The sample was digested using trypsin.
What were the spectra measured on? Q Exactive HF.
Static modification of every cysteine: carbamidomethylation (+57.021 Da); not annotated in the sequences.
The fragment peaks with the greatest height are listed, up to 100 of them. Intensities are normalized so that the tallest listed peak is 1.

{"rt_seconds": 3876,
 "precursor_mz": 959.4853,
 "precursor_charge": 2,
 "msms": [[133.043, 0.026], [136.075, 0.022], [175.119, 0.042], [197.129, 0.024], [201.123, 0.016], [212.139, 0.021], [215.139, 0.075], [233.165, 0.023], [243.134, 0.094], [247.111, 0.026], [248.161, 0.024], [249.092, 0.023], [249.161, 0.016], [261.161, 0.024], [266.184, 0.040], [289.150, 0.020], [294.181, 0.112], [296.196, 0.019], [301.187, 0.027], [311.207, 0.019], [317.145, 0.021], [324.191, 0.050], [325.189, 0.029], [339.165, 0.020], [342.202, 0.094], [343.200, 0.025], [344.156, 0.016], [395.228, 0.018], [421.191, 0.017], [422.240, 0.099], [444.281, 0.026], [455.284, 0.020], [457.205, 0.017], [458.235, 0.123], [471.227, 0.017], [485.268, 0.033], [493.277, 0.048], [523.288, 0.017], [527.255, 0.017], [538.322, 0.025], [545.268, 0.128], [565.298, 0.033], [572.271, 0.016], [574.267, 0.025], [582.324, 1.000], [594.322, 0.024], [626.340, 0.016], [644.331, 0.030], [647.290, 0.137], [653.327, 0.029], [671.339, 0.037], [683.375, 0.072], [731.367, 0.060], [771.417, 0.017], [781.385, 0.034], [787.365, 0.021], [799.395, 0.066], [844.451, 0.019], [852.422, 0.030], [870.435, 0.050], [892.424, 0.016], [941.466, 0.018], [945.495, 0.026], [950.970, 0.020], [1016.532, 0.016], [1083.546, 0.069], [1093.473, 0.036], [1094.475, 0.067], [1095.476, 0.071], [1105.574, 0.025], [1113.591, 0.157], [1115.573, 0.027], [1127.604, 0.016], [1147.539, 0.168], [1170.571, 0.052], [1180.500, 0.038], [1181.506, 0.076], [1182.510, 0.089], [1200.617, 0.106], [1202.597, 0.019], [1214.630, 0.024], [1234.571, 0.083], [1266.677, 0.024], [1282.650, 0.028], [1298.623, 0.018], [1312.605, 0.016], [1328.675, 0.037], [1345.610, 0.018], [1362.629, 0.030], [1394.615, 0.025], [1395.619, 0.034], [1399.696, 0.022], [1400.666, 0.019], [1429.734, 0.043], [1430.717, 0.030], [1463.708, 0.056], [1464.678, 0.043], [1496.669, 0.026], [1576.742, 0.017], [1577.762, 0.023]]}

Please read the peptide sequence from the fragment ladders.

Precursor (2+) at m/z 959.4853: neutral mass 1916.956 Da.

The y series is read from the C-terminus and starts from water plus a proton (19.018):
y1 175.119: +156.101 = R
y 458.235: +283.116 = a gap that fits P + W (order open)
y 545.268: +87.033 = S
y 644.331: +99.063 = V
y 731.367: +87.036 = S
y 844.451: +113.084 = L/I
y 945.495: +101.044 = T
y 1016.532: +71.037 = A
y 1113.591: +97.059 = P
y 1200.617: +87.026 = S
y 1328.675: +128.058 = Q
y 1429.734: +101.059 = T
Last y ion to MH+: 488.23 = a gap, not read here

b ions read from the N-terminal end; the starting point is a proton (1.007):
b2 243.134: +242.127 = a gap that fits E + L/I, or K + N (order open)
b3 342.202: +99.068 = V

The complement of y 1429.734 lies 147.03 from b 342.202: M(+15.99)

The steps fix [242.127]VM[Oxidation]TQSPATLSVS[283.116]R, where a mass stands for residues that they leave open. L stands for leucine or isoleucine, which have the same mass.

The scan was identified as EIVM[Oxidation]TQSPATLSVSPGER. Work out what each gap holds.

Gap 242.127 -> EI (242.127)
Gap 283.116 -> PGE (283.117)
Whole peptide: calculated 1916.951 Da, measured 1916.956.

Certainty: 99%
Peak assignments:
- 175.119: y1
- 215.139: a2
- 243.134: b2
- 317.145: TQS internal
- 324.191: b3-H2O
- 342.202: b3
- 344.156: y3-NH3
- 458.235: y4
- 471.227: b4-H2O
- 527.255: y5-H2O
- 545.268: y5
- 572.271: b5-H2O
- 644.331: y6
- 731.367: y7
- 787.365: b7-H2O
- 844.451: y8
- 945.495: y9
- 950.970: parent-NH3^2
- 1016.532: y10
- 1113.591: y11
- 1170.571: b11-NH3
- 1200.617: y12
- 1328.675: y13
- 1429.734: y14
- 1576.742: y15